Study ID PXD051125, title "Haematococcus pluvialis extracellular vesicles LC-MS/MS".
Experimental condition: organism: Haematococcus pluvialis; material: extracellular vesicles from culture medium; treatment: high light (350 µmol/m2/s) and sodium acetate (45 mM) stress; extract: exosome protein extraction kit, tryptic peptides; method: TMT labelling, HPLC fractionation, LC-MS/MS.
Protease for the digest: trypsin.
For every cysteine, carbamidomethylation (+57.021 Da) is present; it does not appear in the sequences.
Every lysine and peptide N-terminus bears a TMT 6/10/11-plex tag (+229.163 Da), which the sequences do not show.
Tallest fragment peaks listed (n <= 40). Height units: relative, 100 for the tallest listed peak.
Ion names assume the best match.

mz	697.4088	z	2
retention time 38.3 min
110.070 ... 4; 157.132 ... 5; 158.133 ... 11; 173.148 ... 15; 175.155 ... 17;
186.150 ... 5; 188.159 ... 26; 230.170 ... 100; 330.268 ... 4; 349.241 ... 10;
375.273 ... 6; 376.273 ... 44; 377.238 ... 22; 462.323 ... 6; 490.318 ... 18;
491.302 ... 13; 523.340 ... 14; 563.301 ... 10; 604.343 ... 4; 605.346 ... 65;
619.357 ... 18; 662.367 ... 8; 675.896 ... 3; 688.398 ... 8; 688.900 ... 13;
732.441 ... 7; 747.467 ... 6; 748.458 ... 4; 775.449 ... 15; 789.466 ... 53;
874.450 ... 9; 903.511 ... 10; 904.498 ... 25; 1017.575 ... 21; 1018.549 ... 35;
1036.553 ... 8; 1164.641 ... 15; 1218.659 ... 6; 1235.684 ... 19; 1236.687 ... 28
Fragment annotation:
376.273 → y1 +K
491.302 → y2 +D
619.357 → y3 +Q
732.441 → y4 +L
789.466 → y5 +G
904.498 → y6 +D
1017.575 → y7 +I
377.238 → b1 +F
490.318 → b2 +I
605.346 → b3 +D
662.367 → b4 +G
775.449 → b5 +L
903.511 → b6 +Q
1018.549 → b7 +D
349.241 → a1
462.323 → a2
688.398 → parent-H2O^2
688.900 → parent-NH3^2
230.170 → cleaved tag
Top candidate: FIDGLQDK
Reliability: 99%
Could also be: none close
PTMs: only the fixed ones; Elemental formula: C58[13C]8H106N12[15N]2O18; Monoisotopic mass: 1392.8019 Da; Precursor error: +0.9 ppm; Share of listed intensity explained: 69%; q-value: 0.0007; Order not shown by the fragments: none